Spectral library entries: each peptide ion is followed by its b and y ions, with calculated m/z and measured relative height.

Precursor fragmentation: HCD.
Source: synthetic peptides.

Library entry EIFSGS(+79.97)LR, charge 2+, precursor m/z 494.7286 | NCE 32
175.119 = 87 <y1>
243.134 = 53 <b2>
288.203 = 52 <y2>
373.665 = 27 <y6^2>
512.223 = 19 <y4>
599.255 = 100 <y5>
746.323 = 71 <y6>

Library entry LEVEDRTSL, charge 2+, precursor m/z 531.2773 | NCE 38
132.102 = 4 <y1>
219.134 = 3 <y2>
243.134 = 48 <b2>
320.182 = 1 <y3>
476.283 = 20 <y4>
591.310 = 35 <y5>
720.352 = 53 <y6>
742.373 = 1 <b6>
819.421 = 100 <y7>
930.453 = 12 <b8>
948.463 = 33 <y8>

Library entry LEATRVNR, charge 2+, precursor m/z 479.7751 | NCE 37
175.119 = 100 <y1>
243.134 = 68 <b2>
272.669 = 3 <y4^2>
289.162 = 14 <y2>
314.171 = 7 <b3>
323.193 = 7 <y5^2>
358.712 = 100 <y6^2>
388.230 = 35 <y3>
415.219 = 6 <b4>
423.233 = 17 <y7^2>
544.331 = 3 <y4>
571.320 = 20 <b5>
645.379 = 3 <y5>
670.388 = 4 <b6>
716.416 = 8 <y6>
784.431 = 28 <b7>
845.459 = 7 <y7>

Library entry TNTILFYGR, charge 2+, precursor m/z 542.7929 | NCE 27
175.119 = 2 <y1>
216.098 = 43 <b2>
232.140 = 7 <y2>
317.146 = 31 <b3>
328.182 = 1 <y5^2>
395.204 = 17 <y3>
430.230 = 7 <b4>
542.272 = 55 <y4>
655.356 = 100 <y5>
768.440 = 29 <y6>
869.488 = 36 <y7>
983.531 = 1 <y8>

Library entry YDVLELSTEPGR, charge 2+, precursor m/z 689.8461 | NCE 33
175.119 = 9 <y1>
232.140 = 2 <y2>
279.098 = 100 <b2>
329.193 = 78 <y3>
378.166 = 65 <b3>
458.236 = 15 <y4>
491.250 = 7 <b4>
559.283 = 31 <y5>
620.293 = 10 <b5>
646.315 = 94 <y6>
733.377 = 2 <b6>
759.400 = 83 <y7>
888.442 = 84 <y8>
1001.526 = 52 <y9>
1100.595 = 11 <y10>
1215.622 = 6 <y11>

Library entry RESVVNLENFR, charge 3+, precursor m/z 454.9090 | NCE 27
175.119 = 5 <y1>
286.164 = 6 <b5^2>
322.187 = 6 <y2>
339.682 = 3 <y5^2>
343.185 = 2 <b6^2>
373.183 = 9 <b3>
396.704 = 1 <y6^2>
399.727 = 2 <b7^2>
436.230 = 49 <y3>
446.238 = 1 <y7^2>
472.251 = 100 <b4>
565.273 = 61 <y4>
571.320 = 44 <b5>
678.357 = 28 <y5>
685.363 = 51 <b6>
792.400 = 36 <y6>
798.447 = 5 <b7>
891.468 = 1 <y7>

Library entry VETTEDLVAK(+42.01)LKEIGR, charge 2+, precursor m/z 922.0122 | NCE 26
175.119 = 5 <y1>
229.118 = 17 <b2>
232.140 = 25 <y2>
330.166 = 10 <b3>
345.224 = 23 <y3>
431.214 = 3 <b4>
474.267 = 41 <y4>
584.874 = 14 <y10^2>
602.362 = 24 <y5>
642.388 = 14 <y11^2>
675.283 = 20 <b6>
706.909 = 11 <y12^2>
715.446 = 33 <y6>
757.433 = 28 <y13^2>
788.367 = 19 <b7>
807.957 = 97 <y14^2>
872.478 = 19 <y15^2>
885.552 = 39 <y7>
887.436 = 18 <b8>
956.589 = 100 <y8>
958.473 = 4 <b9>
1055.657 = 65 <y9>
1128.578 = 6 <b10>
1168.741 = 29 <y10>
1283.768 = 37 <y11>
1412.811 = 17 <y12>
1498.800 = 15 <b13>
1513.858 = 8 <y13>
1611.884 = 12 <b14>
1614.906 = 10 <y14>

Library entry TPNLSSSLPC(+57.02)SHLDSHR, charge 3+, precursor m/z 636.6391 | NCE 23
199.108 = 10 <b2>
426.235 = 20 <b4>
554.751 = 30 <y9^2>
627.321 = 10 <y5>
654.809 = 10 <y11^2>
698.325 = 30 <y12^2>
741.841 = 100 <y13^2>
798.383 = 20 <y14^2>
855.405 = 70 <y15^2>

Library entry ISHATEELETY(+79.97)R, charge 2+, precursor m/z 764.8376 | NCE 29
175.119 = 5 <y1>
338.182 = 32 <b3>
409.219 = 23 <b4>
510.267 = 4 <b5>
519.196 = 11 <y3>
639.310 = 4 <b6>
648.239 = 12 <y4>
664.780 = 100 <y10^2>
708.296 = 44 <y11^2>
761.323 = 14 <y5>
768.352 = 8 <b7>
890.366 = 13 <y6>
1019.408 = 17 <y7>
1111.527 = 10 <b10>
1120.456 = 70 <y8>
1191.493 = 63 <y9>

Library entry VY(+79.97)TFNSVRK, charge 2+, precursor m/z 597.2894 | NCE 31
147.113 = 5 <y1>
303.214 = 12 <y2>
343.105 = 78 <b2>
375.716 = 3 <y6^2>
402.282 = 8 <y3>
426.240 = 11 <y7^2>
444.153 = 29 <b3>
489.314 = 25 <y4>
524.237 = 7 <b8^2>
547.755 = 37 <y8^2>
591.221 = 4 <b4>
603.357 = 39 <y5>
705.264 = 2 <b5>
750.426 = 38 <y6>
851.473 = 100 <y7>
1047.466 = 5 <b8>
1094.503 = 24 <y8>

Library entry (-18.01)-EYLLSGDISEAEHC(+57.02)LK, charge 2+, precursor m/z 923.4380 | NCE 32
147.113 = 9 <y1>
260.197 = 6 <y2>
275.103 = 4 <b2>
388.187 = 100 <b3>
420.228 = 22 <y3>
487.224 = 3 <y8^2>
501.271 = 30 <b4>
543.766 = 6 <y9^2>
557.286 = 39 <y4>
588.303 = 18 <b5>
601.280 = 2 <y10^2>
629.790 = 10 <y11^2>
673.306 = 21 <y12^2>
686.329 = 15 <y5>
729.848 = 12 <y13^2>
757.366 = 21 <y6>
760.351 = 4 <b7>
786.390 = 3 <y14^2>
873.435 = 2 <b8>
886.409 = 13 <y7>
973.441 = 51 <y8>
1086.525 = 19 <y9>
1201.552 = 10 <y10>
1258.573 = 37 <y11>
1345.605 = 58 <y12>
1426.649 = 1 <b13>
1458.689 = 9 <y13>
1586.679 = 1 <b14>

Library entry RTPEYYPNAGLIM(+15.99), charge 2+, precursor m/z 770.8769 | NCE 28
166.053 = 97 <y1>
258.156 = 7 <b2>
279.137 = 100 <y2>
392.221 = 6 <y3>
449.243 = 8 <y4>
454.219 = 2 <b7^2>
484.251 = 8 <b4>
511.241 = 6 <b8^2>
520.280 = 6 <y5>
546.759 = 17 <b9^2>
575.270 = 47 <b10^2>
631.812 = 18 <b11^2>
647.315 = 18 <b5>
688.354 = 3 <b12^2>
731.376 = 31 <y7>
810.378 = 57 <b6>
894.439 = 6 <y8>
907.431 = 2 <b7>
1021.474 = 11 <b8>
1092.511 = 13 <b9>
1149.532 = 40 <b10>
1262.616 = 68 <b11>
1283.598 = 2 <y11>
1375.700 = 30 <b12>